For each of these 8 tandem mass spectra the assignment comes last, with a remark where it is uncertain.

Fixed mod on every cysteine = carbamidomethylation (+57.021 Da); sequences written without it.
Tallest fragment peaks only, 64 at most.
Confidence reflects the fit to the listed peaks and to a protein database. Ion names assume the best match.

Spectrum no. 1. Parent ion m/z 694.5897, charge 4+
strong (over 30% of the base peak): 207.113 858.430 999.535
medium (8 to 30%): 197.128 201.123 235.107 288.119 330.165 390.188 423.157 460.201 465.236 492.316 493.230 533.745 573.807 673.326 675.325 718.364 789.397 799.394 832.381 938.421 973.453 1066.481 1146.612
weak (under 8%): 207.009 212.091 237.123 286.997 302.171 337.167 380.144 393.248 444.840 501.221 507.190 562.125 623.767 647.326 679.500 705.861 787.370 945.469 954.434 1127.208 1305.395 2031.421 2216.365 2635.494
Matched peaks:
  390.19 y3 +PHH
  647.33 y5 +KE
  718.36 y6 +A
  789.40 y7 +A
  999.54 y9 +PI
  1146.61 y10 +F
  573.81 y10(2+)
  705.86 y12(2+) +TY
  235.11 b2 +YA
  938.42 b8
  1066.48 b9 +Q
  533.75 b9(2+)
  501.22 y4-H2O
  207.11 a2
  288.12 int. ADT
  460.20 int. DTKD
Peptide call: YADTKDPFQLGETYFPIAAKEPHH
Confidence: good
Close rivals: none close
From protein: Heme-copper oxidase subunit I (coxA1, A0A060HUC8) | Order taken from the database: Y1-A2, D3-F8, L10-E12, T13-Y14, P16-I17, K20-E21, P22-H24

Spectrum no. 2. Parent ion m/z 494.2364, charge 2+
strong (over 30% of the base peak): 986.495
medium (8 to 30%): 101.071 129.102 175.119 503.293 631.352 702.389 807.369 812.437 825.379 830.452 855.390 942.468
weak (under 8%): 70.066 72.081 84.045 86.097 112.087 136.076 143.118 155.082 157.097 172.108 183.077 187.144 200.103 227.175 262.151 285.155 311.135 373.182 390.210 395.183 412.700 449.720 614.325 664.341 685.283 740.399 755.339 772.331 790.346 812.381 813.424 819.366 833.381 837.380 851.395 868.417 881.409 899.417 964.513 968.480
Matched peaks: no assignments
Peptide call: none found

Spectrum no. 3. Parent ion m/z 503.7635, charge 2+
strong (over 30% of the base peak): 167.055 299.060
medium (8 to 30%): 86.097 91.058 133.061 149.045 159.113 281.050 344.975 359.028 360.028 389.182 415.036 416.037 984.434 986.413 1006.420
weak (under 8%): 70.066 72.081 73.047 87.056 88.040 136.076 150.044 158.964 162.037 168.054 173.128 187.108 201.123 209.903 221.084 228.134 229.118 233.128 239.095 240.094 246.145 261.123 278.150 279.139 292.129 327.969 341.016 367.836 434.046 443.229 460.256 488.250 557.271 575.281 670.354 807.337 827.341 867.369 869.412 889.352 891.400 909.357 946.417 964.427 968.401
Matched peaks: no assignments
Peptide call: no peptide assigned

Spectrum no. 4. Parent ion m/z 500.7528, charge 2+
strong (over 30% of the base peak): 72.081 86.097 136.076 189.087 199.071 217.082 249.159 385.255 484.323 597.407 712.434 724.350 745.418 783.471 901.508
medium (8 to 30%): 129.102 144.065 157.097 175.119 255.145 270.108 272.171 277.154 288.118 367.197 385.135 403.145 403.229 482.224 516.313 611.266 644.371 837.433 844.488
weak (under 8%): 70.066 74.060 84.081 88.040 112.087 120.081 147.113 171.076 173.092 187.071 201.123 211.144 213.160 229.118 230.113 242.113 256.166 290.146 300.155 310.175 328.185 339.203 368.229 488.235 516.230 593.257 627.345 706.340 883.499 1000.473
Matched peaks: no assignments
Peptide call: no confident match

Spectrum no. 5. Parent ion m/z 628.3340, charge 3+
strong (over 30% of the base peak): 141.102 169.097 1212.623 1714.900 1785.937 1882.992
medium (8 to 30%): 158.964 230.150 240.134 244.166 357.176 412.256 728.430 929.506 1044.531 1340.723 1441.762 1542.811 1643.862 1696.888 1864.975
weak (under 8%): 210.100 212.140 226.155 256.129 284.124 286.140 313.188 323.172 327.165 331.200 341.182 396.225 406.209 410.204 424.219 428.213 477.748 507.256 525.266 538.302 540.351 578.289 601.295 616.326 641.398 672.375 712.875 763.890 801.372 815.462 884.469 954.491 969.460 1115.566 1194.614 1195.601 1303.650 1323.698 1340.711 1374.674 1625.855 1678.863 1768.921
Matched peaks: no assignments
Peptide call: none found

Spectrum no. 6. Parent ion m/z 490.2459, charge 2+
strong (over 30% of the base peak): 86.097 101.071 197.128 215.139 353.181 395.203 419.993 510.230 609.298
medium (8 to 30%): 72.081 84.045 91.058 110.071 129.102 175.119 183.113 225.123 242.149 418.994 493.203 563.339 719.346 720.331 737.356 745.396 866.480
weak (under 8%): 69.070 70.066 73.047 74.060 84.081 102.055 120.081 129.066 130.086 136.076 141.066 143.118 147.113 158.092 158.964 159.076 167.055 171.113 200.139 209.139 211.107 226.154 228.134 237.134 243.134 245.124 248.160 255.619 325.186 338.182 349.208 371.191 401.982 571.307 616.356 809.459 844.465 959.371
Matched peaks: no assignments
Peptide call: no confident match

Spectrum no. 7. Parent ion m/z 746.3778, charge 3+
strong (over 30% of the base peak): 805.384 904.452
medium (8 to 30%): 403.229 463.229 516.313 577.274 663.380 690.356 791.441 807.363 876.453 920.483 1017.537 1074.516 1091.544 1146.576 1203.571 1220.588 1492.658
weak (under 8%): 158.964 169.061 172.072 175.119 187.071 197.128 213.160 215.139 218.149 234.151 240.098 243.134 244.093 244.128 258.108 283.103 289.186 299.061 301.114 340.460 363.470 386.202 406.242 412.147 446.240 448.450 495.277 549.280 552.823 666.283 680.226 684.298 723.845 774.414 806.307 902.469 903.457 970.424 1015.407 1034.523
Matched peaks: no assignments
Peptide call: no peptide assigned

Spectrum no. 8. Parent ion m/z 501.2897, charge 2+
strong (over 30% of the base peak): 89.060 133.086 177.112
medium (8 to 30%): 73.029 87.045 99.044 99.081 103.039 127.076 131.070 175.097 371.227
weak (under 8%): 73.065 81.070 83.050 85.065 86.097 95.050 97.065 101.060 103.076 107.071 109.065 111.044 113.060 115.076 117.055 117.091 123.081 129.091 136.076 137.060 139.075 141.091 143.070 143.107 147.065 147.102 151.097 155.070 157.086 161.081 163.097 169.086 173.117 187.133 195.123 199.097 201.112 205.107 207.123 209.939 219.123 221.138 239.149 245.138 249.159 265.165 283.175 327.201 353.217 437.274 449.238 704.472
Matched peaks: no assignments
Peptide call: no peptide assigned

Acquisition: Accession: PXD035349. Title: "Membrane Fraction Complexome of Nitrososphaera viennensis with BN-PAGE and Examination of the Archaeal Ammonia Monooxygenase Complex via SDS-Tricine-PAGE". Sampled organism(s): Nitrososphaera viennensis EN76. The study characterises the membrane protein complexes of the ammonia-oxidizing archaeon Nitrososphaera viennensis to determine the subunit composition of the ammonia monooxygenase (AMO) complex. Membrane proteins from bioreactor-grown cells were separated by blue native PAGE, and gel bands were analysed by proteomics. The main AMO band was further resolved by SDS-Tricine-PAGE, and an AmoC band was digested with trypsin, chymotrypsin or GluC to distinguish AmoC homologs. Membrane fractions were isolated by ultracentrifugation, solubilised with DDM and separated by 3-12% BN-PAGE or 15% SDS-Tricine-PAGE. Gel bands were reduced, alkylated and digested with trypsin, chymotrypsin or GluC, then desalted on C18 StageTips. Analysis by nanoLC-MS/MS on a Q Exactive HF-X with HCD. Enzyme: trypsin. Processing: isotope clusters collapsed and converted to charge 1; other peaks left as measured.